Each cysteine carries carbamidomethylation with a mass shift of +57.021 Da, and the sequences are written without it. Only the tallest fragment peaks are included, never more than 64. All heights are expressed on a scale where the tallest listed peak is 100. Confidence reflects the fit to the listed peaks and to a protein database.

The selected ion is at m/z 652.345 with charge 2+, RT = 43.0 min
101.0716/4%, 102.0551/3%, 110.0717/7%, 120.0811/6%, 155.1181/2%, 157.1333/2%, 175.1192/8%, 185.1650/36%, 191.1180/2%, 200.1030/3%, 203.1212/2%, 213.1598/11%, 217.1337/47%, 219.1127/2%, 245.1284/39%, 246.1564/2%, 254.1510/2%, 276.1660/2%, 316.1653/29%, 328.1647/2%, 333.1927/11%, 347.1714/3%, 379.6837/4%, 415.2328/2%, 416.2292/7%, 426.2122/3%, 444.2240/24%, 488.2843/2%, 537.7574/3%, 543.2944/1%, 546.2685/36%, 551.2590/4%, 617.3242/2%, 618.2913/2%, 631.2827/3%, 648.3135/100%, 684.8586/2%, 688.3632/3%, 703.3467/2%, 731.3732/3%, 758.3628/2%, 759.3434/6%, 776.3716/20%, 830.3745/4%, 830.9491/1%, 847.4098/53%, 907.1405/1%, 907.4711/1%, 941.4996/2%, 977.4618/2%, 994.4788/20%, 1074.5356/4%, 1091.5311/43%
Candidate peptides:
1) VIPFAQPGSMTR, probability 0.99
Modifications: none
Formula: C58H94N16O16S
Explained intensity: 87%
Bonds covered: 8 of 11
Protein's organism: Frankia alni
Precursor neutral mass: 1302.675 Da
Order not fixed by the main ion series: V1-I2, G8-M10
Marked peaks: y6+ = 648.3135; y8+ = 847.4098; internal-PF-CO = 217.1337; y10+ = 1091.5311; internal-PF = 245.1284; a2+ = 185.1650; y10++ = 546.2685; internal-PFA = 316.1653; internal-PFAQ = 444.2240; y7+ = 776.3716; y9+ = 994.4788; b2+ = 213.1598; y1+ = 175.1192; imm F = 120.0811; y7-NH3+ = 759.3434; y5+ = 551.2590; y7-H2O++ = 379.6837; imm Q = 101.0716; y6-NH3+ = 631.2827; internal-FAQ = 347.1714; y10-NH3++ = 537.7574; internal-AQ = 200.1030; internal-FA = 219.1127; y7-H2O+ = 758.3628; internal-FA-CO = 191.1180; y2+ = 276.1660

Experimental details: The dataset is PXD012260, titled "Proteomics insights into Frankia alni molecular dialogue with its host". The sample comes from Frankia alni ACN14a. Digestion enzyme: trypsin. Acquisition instrument: Q Exactive.